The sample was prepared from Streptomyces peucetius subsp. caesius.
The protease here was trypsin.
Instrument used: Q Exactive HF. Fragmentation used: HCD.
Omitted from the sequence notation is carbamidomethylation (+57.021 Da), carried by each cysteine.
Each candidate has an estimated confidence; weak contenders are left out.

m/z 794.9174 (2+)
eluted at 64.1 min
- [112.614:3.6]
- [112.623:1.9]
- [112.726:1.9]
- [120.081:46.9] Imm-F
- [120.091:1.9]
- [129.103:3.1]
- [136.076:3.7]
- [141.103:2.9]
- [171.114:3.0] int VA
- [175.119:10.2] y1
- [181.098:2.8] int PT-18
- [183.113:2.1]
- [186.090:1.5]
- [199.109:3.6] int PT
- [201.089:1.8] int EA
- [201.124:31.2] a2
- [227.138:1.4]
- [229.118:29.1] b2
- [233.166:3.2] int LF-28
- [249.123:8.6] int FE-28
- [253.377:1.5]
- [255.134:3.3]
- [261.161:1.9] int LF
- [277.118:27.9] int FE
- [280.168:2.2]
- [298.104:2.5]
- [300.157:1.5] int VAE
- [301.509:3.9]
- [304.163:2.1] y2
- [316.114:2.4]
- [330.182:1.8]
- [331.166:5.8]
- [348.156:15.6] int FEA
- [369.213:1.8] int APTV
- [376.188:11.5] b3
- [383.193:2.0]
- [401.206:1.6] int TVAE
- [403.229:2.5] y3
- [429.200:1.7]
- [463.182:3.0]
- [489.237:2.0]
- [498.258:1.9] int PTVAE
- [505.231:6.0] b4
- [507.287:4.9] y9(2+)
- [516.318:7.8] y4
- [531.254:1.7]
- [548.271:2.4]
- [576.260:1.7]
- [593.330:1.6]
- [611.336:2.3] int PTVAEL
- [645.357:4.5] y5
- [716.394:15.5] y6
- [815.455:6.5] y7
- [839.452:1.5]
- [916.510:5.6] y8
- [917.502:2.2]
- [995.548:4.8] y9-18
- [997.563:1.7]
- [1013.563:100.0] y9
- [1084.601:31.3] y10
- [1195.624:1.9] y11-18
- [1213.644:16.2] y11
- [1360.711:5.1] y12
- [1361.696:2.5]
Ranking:
- DLFEAPTVAELVER: 99%
Modified residues: none
Molecular formula: C71H113N17O24
Precursor mass error: +3.7 ppm
Species: Streptomyces peucetius
Precursor neutral mass: 1587.820 Da
Stretches of unproven order: D1-L2